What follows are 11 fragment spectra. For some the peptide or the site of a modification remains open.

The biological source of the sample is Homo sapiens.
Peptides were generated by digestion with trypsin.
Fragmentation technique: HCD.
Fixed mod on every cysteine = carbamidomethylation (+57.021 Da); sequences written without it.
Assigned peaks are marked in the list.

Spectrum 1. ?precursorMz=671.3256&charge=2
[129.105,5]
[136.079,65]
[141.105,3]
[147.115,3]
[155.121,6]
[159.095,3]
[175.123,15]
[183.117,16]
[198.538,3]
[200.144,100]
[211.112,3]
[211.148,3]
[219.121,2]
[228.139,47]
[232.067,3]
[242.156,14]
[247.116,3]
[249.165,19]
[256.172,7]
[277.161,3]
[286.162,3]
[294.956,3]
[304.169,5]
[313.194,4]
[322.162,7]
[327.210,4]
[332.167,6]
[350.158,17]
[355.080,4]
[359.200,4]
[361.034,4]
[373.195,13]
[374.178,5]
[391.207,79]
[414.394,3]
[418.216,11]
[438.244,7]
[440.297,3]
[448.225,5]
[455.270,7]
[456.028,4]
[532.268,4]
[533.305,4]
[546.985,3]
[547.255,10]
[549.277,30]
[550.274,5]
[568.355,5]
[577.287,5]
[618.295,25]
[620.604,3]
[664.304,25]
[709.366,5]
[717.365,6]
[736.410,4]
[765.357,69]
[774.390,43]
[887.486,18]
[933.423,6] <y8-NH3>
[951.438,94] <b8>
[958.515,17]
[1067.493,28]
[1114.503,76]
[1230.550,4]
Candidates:
* KVYWTDTGTNR with an M+1 precursor [25%]
* KVYWTDTGTN[Deamidated]R [15%]

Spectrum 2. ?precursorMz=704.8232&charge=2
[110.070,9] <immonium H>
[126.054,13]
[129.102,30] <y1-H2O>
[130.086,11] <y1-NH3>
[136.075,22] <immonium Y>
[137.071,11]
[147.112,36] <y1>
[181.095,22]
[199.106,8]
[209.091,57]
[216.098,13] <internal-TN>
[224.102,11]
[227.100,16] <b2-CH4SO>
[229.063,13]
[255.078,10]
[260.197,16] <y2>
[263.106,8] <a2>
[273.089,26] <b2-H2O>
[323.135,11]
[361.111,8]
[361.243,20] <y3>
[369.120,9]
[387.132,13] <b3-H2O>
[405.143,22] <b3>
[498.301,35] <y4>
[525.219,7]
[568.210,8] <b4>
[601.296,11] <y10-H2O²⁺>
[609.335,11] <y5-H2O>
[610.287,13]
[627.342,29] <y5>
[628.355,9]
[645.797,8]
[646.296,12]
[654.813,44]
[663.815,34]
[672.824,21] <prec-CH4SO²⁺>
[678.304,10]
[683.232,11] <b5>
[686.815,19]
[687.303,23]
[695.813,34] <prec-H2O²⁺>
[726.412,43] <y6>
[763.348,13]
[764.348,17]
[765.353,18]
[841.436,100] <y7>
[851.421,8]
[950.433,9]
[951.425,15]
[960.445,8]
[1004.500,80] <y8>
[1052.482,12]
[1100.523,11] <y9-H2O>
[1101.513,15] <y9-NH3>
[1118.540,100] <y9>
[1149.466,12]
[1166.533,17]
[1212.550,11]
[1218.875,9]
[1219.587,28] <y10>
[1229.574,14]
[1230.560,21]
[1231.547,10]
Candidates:
* [Acetyl]-M[Oxidation]TNYDVEHTIK [99%]
Theoretical neutral mass: 1407.6340 Da
Precursor error: -1.5 ppm

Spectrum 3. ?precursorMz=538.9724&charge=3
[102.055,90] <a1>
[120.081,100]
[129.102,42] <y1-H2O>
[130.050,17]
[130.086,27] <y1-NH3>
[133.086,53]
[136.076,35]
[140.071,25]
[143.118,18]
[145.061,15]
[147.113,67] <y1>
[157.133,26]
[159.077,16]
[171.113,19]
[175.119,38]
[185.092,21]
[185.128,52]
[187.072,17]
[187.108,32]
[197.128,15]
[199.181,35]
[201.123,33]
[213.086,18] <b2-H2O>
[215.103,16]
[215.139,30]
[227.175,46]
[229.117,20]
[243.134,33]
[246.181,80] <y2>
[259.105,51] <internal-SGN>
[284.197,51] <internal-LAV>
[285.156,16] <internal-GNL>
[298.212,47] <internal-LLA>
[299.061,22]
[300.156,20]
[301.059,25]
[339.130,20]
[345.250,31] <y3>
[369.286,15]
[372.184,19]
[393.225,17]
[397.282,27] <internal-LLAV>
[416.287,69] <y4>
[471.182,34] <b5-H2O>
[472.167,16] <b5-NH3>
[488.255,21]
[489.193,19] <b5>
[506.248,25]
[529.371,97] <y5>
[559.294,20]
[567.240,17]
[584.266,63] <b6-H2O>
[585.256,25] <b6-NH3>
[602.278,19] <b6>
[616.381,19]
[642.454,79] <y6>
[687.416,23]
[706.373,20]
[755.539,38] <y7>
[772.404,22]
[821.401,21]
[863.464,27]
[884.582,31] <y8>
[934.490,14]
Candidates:
* ETSGNLEQ[Deamidated]LLLAVVK [98%]
Theoretical neutral mass: 1613.8876 Da
Precursor error: +4.8 ppm

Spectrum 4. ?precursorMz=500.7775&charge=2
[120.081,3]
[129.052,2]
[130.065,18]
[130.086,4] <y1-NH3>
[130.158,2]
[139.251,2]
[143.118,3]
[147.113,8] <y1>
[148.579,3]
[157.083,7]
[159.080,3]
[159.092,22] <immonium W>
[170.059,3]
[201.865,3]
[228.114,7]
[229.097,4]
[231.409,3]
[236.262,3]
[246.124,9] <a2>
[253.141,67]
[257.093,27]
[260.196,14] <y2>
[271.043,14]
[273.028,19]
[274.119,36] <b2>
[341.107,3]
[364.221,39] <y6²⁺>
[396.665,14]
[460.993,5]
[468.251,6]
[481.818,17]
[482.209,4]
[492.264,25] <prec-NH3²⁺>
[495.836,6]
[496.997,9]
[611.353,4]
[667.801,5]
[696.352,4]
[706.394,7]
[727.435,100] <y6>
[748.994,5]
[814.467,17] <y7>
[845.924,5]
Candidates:
* WSPQQ[Deamidated]LLK [55%]
* WSPQ[Deamidated]QLLK [35%]

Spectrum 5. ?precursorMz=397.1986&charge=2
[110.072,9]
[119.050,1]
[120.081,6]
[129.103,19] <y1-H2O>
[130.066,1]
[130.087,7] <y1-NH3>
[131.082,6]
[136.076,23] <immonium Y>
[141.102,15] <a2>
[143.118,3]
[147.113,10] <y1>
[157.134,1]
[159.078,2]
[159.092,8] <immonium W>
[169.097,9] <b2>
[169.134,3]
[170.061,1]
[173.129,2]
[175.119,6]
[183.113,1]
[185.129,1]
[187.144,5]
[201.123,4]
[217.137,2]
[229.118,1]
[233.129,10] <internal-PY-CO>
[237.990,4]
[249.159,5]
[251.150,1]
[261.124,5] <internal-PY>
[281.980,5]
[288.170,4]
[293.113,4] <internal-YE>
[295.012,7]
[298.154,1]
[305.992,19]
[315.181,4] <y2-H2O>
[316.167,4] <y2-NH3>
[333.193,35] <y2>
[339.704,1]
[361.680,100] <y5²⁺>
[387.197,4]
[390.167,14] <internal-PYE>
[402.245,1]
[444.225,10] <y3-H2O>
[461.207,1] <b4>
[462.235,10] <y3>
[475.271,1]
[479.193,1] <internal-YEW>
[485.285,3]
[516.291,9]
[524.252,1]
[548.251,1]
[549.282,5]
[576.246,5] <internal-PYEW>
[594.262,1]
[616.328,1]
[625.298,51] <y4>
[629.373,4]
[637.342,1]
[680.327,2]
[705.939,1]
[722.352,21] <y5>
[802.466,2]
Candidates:
* APYEWK [99%]
Theoretical neutral mass: 792.3806 Da
Precursor error: +2.5 ppm

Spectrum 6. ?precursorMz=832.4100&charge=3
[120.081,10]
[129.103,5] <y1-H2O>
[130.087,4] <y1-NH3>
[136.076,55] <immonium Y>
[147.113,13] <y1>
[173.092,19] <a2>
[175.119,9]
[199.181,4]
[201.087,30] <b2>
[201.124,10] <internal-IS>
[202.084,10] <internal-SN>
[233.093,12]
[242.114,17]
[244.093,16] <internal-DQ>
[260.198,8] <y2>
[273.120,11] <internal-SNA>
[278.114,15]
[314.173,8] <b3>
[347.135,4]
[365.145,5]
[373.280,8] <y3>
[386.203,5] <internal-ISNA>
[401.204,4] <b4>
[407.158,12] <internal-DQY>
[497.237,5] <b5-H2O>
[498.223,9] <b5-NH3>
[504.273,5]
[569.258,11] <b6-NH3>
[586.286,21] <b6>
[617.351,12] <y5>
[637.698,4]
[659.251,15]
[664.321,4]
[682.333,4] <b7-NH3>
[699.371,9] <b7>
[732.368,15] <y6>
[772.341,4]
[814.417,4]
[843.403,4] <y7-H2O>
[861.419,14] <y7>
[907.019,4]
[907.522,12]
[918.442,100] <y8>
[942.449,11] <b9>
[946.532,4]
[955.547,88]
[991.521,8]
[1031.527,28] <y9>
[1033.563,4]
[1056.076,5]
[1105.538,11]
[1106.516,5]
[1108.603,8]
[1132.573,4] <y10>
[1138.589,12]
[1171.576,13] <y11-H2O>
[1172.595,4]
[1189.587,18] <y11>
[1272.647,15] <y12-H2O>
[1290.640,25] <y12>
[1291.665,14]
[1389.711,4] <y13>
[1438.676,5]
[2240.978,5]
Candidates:
* AEISNAIDQYVTGTIGEDEDLIK with an M+1 precursor [90%]
Theoretical neutral mass: 2493.2122 Da

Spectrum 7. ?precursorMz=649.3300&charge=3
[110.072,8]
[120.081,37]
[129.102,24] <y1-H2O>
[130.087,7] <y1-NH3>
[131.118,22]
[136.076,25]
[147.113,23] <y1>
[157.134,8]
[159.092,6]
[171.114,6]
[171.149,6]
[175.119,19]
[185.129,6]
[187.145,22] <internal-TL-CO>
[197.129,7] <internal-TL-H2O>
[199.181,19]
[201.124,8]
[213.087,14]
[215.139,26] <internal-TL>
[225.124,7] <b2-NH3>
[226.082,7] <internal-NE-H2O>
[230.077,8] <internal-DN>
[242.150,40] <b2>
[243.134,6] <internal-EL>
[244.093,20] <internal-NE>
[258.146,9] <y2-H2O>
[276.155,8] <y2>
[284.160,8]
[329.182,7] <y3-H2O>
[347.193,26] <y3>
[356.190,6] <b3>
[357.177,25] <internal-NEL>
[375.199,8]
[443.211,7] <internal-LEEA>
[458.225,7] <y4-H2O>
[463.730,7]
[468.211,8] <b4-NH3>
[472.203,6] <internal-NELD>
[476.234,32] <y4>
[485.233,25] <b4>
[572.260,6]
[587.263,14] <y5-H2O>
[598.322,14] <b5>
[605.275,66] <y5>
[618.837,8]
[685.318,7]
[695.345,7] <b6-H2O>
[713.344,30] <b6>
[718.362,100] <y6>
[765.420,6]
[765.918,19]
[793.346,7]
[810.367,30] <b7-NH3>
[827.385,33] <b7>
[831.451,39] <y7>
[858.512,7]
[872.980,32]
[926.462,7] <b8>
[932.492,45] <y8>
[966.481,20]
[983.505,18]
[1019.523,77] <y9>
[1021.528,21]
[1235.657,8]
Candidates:
* LQNELDNVSTLLEEAEK with an M+1 precursor [90%]
Theoretical neutral mass: 1943.9688 Da

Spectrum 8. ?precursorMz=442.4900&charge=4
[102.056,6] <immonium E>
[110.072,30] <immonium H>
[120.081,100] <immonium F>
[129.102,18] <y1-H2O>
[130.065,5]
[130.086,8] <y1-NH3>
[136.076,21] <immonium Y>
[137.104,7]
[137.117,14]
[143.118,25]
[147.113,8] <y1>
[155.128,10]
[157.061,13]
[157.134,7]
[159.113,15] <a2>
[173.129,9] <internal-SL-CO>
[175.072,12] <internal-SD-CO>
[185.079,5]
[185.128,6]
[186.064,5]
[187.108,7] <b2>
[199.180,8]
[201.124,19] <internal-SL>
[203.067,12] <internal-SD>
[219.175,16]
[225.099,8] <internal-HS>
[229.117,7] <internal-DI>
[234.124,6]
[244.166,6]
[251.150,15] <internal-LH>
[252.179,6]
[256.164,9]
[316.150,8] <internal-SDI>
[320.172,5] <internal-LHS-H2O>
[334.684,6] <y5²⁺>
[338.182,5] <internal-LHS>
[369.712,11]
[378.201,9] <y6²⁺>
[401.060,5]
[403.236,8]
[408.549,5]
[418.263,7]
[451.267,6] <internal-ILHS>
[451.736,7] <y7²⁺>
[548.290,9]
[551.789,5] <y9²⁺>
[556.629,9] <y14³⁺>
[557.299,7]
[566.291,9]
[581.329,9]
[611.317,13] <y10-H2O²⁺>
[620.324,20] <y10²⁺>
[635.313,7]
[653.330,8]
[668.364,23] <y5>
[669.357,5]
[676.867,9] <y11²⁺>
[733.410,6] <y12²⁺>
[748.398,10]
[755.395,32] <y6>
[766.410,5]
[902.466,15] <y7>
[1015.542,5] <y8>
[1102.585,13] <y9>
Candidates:
* VSDILHSLFSTYKEK [99%]
Theoretical neutral mass: 1765.9251 Da
Precursor error: +3.3 ppm

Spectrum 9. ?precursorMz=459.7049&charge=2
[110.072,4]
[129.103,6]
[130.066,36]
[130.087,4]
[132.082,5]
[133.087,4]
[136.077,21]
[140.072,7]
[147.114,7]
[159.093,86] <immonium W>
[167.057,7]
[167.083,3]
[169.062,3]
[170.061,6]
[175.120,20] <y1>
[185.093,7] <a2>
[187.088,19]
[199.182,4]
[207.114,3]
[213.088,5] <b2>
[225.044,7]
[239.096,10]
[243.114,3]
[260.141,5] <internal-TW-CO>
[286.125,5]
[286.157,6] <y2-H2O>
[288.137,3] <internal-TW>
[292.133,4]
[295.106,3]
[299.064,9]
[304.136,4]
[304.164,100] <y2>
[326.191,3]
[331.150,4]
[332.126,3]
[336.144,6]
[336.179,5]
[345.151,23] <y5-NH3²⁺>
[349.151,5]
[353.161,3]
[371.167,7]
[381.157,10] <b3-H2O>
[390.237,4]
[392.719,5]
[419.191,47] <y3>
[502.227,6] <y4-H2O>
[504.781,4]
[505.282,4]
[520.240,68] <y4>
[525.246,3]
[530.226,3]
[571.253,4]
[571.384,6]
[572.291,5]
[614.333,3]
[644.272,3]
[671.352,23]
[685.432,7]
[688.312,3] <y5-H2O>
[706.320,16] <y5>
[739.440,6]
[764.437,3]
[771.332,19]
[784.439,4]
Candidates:
* [Gln->pyro-Glu]-QTWTDER [99%]
Theoretical neutral mass: 917.3879 Da
Precursor error: +8.0 ppm

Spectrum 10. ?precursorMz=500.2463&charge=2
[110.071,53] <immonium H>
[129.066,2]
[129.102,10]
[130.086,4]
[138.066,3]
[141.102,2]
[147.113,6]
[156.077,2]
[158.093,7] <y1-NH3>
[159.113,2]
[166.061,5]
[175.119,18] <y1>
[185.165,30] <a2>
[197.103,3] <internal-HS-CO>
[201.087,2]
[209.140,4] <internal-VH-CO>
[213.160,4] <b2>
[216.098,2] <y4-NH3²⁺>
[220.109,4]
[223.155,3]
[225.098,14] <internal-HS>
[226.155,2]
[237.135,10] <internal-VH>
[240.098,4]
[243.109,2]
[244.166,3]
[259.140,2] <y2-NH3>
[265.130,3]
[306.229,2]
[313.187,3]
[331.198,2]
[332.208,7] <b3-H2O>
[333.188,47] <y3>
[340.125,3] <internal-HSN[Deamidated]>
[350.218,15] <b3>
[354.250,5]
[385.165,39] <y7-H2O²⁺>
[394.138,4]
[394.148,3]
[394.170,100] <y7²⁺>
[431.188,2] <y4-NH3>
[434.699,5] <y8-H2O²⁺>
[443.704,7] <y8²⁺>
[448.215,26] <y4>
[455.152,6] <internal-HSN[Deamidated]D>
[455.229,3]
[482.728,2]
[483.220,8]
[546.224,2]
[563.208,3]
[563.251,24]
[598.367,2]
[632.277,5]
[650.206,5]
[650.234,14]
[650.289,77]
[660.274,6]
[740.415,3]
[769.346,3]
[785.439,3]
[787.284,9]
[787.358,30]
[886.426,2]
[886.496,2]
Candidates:
* LVHSN[Deamidated]DGTR [99%]
Theoretical neutral mass: 998.4781 Da
Precursor error: -0.1 ppm

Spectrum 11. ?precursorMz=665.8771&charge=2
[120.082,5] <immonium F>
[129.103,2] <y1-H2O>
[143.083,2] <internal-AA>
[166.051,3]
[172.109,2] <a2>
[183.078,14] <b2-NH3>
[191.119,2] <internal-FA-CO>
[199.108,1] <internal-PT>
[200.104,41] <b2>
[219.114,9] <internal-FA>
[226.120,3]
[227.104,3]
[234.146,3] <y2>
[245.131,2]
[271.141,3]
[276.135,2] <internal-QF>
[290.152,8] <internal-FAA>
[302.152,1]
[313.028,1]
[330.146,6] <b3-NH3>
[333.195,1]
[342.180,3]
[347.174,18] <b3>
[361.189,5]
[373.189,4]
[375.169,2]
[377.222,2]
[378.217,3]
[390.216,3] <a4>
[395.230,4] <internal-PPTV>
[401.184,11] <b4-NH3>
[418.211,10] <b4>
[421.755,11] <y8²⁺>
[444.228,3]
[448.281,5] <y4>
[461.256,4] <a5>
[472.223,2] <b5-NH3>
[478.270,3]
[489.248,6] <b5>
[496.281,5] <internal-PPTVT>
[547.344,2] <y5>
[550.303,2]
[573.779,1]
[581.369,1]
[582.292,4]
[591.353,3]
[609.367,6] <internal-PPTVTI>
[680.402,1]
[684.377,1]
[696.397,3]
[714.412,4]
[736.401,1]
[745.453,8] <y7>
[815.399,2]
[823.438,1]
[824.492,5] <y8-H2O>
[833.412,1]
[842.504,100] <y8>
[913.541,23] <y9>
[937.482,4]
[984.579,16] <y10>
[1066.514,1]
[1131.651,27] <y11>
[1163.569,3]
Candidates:
* AQFAAPPTVTISK [99%]
Theoretical neutral mass: 1329.7293 Da
Precursor error: +7.8 ppm